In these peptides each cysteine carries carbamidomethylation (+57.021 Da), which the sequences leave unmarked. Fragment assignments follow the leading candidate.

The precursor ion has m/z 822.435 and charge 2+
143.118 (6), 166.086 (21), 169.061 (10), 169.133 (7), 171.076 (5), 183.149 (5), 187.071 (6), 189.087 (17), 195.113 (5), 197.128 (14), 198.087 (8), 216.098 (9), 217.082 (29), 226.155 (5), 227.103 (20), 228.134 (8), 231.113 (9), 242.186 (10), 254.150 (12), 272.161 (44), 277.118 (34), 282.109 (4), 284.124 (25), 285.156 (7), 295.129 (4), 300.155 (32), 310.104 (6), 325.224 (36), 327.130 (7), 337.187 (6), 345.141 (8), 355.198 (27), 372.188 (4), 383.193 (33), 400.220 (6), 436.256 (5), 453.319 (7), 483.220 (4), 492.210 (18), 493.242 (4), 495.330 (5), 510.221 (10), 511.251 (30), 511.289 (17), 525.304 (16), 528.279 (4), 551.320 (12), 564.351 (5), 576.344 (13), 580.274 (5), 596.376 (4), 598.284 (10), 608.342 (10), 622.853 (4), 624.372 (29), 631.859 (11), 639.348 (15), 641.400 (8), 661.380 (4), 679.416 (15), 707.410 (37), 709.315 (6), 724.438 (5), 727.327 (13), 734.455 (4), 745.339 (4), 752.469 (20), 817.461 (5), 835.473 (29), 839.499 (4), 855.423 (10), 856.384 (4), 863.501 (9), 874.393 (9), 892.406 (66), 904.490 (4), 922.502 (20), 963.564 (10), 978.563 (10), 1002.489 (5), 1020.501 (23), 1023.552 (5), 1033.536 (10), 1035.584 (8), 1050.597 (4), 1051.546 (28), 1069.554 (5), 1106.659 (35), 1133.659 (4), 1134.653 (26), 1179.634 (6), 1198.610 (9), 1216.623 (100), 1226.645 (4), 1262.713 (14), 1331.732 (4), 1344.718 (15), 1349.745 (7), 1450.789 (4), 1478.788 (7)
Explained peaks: 166.086 [y1]; 295.129 [y2]; 510.221 [y4]; 892.406 [y8]; 1020.501 [y9]; 1216.623 [y11]; 1344.718 [y12]; 187.071 [b2]; 300.155 [b3]; 525.304 [b5]; 624.372 [b6]; 752.469 [b7]; 978.563 [b9]; 1035.584 [b10]; 1134.653 [b11]; 1262.713 [b12]; 631.859 [b12++]; 1349.745 [b13]; 1478.788 [b14]; 277.118 [y2-H2O]; 492.210 [y4-H2O]; 874.393 [y8-H2O]; 1002.489 [y9-H2O]; 1198.610 [y11-H2O]; 169.061 [b2-H2O]; 734.455 [b7-H2O]; 622.853 [b12-H2O++]; 1331.732 [b13-H2O]; 272.161 [a3]; 596.376 [a6]; 1106.659 [a11]; 1450.789 [a14]; 169.133 [int. PV-CO]; 189.087 [int. SE-CO]; 197.128 [int. PV]; 198.087 [int. QS-H2O]; 216.098 [int. QS]; 217.082 [int. SE]; 226.155 [int. KP]; 227.103 [int. PE]; 228.134 [int. VQ]; 242.186 [int. LK]; 284.124 [int. PEG]; 285.156 [int. GVQ]; 325.224 [int. KPV]; 327.130 [int. QSE-H2O]; 337.187 [int. KPE-H2O]; 345.141 [int. QSE]; 355.198 [int. KPE]; 372.188 [int. GVQS]; 383.193 [int. PEGV]; 453.319 [int. KPVK]; 511.251 [int. PEGVQ]; 551.320 [int. PVKPE]; 598.284 [int. PEGVQS]; 608.342 [int. PVKPEG]
What it could be:
- (+42.01)-SGLKPVKPEGVQSEF: very strong, 99%
Backbone bonds with an ion: 12 of 14; From protein: Transcription initiation factor IIF subunit alpha (gtf-2f1, Q17558); Protein positions: 2-16; Neutral mass: 1642.855 Da

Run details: This one is from Caenorhabditis elegans. Experimental condition: strain: syp-4::ha(ie29); gfp::cosa-1(meIs8); genotype: HA-tagged SYP-4, GFP-tagged COSA-1; material: meiotic nuclei from germline; time: young adult (48 hours after L1); medium: peptone-enriched nematode growth medium with E. coli OP50; treatment: bait: anti-HA antibody (SYP-4::HA); extract: anti-HA immunoprecipitation, in-gel digestion. The peptides result from digestion with chymotrypsin.